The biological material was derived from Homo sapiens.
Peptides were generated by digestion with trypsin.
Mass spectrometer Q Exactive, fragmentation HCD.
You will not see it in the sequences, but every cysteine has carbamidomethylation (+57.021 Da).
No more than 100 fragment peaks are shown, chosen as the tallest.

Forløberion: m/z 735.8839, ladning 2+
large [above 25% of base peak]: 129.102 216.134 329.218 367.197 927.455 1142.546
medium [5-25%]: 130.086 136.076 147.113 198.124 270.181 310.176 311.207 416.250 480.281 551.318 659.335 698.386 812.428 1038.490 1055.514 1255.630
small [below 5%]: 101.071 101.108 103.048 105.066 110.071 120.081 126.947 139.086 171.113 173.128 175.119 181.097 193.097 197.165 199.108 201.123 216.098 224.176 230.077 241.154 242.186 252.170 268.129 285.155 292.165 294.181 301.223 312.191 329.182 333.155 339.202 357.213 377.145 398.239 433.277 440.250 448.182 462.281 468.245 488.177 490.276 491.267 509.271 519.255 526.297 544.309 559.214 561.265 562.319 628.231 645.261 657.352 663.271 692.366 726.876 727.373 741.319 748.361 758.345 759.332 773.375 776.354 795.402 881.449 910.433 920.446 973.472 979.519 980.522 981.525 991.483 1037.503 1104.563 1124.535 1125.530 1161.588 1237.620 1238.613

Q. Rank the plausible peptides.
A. SKLSQN[Deamidated]NFALGYK (very strong, 99%)

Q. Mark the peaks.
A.
147.11 y1
310.18 y2
367.20 y3
480.28 y4
551.32 y5
698.39 y6
812.43 y7
927.46 y8
1055.51 y9
1142.55 y10
1255.63 y11
692.37 y12++
216.13 b2
329.22 b3
416.25 b4
544.31 b5
659.34 b6
773.38 b7
920.45 b8
991.48 b9
1104.56 b10
1161.59 b11
129.10 y1-H2O
130.09 y1-NH3
292.17 y2-H2O
795.40 y7-NH3
910.43 y8-NH3
1038.49 y9-NH3
1124.54 y10-H2O
1237.62 y11-H2O
1238.61 y11-NH3
198.12 b2-H2O
199.11 b2-NH3
311.21 b3-H2O
312.19 b3-NH3
398.24 b4-H2O
526.30 b5-H2O
973.47 b9-H2O
301.22 a3
726.88 precursor-H2O++
727.37 precursor-NH3++
171.11 internal LG
173.13 internal LS-CO
201.12 internal LS
216.10 internal SQ
230.08 internal N[Deamidated]N
242.19 internal KL
329.18 internal LSQ
333.16 internal NFA
377.15 internal N[Deamidated]NF
448.18 internal N[Deamidated]NFA
101.07 imm Q
101.11 imm K
120.08 imm F
136.08 imm Y
1125.53 y10-H2O isotope

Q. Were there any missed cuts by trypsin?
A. 1, after K2.

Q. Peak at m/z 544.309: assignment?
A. Identity of m/z 544.309: b5 - the first 5 residues (SKLSQ), charge 1+.

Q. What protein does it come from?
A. Non-selective voltage-gated ion channel VDAC3 (VDAC3, Q9Y277), residues 162 to 174.

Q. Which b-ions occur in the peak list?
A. b2, b3, b4, b5, b6, b7, b8, b9, b10 and b11.